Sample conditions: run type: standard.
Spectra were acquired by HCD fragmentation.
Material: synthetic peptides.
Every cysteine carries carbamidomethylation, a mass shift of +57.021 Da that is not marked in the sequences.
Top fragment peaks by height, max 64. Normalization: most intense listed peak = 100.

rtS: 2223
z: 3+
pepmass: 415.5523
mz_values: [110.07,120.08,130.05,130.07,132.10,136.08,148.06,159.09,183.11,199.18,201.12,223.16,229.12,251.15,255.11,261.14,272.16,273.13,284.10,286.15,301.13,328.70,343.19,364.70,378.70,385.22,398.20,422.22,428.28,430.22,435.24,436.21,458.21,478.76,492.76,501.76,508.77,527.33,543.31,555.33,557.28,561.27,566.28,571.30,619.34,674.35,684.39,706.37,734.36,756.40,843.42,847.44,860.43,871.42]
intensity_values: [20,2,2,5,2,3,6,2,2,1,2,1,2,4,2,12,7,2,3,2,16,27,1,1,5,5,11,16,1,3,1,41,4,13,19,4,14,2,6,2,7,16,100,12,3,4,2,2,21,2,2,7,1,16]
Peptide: LDRWLYHLE (very high, 99%)
PTMs: none
Molecular formula: C59H85N15O15
Monoisotopic mass: 1243.6350 Da
Bonds covered: 8 of 8
Observed mass: 1243.635 Da
Annotation:
148.06 y1+
261.14 y2+
398.20 y3+
561.27 y4+
674.35 y5+
860.43 y6+
508.77 y7++
566.28 y8++
229.12 b2+
385.22 b3+
571.30 b4+
286.15 b4++
684.39 b5+
847.44 b6+
492.76 b7++
130.05 y1-H2O+
557.28 y8-H2O++
201.12 a2+
223.16 int(HL-CO)
251.15 int(HL)
273.13 int(YH-CO)
301.13 int(YH)
343.19 int(RW)
458.21 int(DRW)
619.34 int(RWLY)
110.07 imm H
136.08 imm Y
159.09 imm W